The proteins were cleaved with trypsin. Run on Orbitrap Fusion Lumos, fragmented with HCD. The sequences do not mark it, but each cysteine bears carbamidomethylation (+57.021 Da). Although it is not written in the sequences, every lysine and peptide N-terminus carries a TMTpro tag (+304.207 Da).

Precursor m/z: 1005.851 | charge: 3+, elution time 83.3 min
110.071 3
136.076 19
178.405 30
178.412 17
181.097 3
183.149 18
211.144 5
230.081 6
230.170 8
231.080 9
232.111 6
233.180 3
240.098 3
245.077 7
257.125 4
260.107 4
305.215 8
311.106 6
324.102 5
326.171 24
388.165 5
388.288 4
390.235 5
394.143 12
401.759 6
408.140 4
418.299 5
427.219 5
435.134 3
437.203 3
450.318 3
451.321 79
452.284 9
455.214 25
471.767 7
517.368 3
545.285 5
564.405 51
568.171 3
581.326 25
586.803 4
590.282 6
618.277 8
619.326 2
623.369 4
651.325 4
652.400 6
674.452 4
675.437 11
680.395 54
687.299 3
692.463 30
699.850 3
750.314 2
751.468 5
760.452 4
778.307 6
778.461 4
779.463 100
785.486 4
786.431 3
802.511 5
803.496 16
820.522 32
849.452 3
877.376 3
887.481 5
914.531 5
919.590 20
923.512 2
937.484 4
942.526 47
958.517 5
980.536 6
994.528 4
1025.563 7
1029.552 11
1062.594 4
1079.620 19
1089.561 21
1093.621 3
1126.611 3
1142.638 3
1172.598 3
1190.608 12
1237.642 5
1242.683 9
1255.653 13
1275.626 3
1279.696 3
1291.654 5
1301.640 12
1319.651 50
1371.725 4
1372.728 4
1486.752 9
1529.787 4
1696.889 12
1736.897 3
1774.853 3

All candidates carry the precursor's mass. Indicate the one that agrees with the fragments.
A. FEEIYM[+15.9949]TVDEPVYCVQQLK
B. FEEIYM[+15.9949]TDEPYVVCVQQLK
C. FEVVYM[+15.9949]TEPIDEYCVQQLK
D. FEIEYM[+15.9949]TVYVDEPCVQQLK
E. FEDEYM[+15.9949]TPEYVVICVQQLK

Result: C, FEVVYM[+15.9949]TEPIDEYCVQQLK. Counting the matched b and y ions gives 9 for A, 8 for B, 19 for C, 8 for D and 8 for E.

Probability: 99%
Interpreted peaks: imm(Y) = 136.076, int. PI-CO = 183.149, int. PI = 211.144, int. CV-CO = 232.111, int. DE = 245.077, int. QQ = 257.125, int. CV = 260.107, tag ion = 305.215, int. YM[+15.9949] = 311.106, int. YC = 324.102, int. PID = 326.171, int. CVQ = 388.165, int. DEY = 408.140, y1 = 451.321, b1 = 452.284, int. EPID = 455.214, y2 = 564.405, int. DEYC = 568.171, b2 = 581.326, int. PIDEY = 618.277, a3 = 652.400, y3-H2O = 674.452, y3-NH3 = 675.437, b3 = 680.395, y3 = 692.463, a4 = 751.468, int. PIDEYC = 778.307, b4 = 779.463, y4-H2O = 802.511, y4-NH3 = 803.496, y4 = 820.522, a5 = 914.531, y5 = 919.590, b5 = 942.526, b6-CH4SO = 1025.563, y6-NH3 = 1062.594, y6 = 1079.620, b6 = 1089.561, b7-CH4SO = 1126.611, b7-H2O = 1172.598, b7 = 1190.608, y7 = 1242.683, b8-CH4SO = 1255.653, a8 = 1291.654, b8-H2O = 1301.640, b8 = 1319.651, y8 = 1371.725, y8 isotope = 1372.728, y9 = 1486.752, b10 = 1529.787, y11 = 1696.889